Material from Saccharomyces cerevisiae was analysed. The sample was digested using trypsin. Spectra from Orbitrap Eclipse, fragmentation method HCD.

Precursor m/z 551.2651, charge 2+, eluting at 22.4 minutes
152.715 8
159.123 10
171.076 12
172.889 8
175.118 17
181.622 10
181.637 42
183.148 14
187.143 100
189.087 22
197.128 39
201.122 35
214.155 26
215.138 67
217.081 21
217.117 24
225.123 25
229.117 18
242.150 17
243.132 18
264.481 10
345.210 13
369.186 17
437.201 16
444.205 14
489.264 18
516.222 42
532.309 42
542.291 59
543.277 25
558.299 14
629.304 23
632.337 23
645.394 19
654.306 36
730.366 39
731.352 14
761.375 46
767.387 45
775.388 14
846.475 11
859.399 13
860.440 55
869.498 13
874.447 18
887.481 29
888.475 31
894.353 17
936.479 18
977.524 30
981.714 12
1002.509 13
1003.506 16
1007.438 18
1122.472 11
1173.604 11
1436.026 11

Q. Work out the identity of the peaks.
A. a2 at 215.138, b2-H2O at 225.123, b2 at 243.132, y3 at 369.186, y4 at 516.222, y5 at 629.304, y6 at 730.366, y7 at 859.399

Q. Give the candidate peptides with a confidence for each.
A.
- ELETIM[Oxidation]NVH	99%

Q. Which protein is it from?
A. Vacuolar membrane protein PEP3 (PEP3, P27801), residues 59 to 67.

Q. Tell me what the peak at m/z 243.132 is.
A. The peak at m/z 243.132 is the ion b2, which here means the first 2 residues (EL), charge 1+.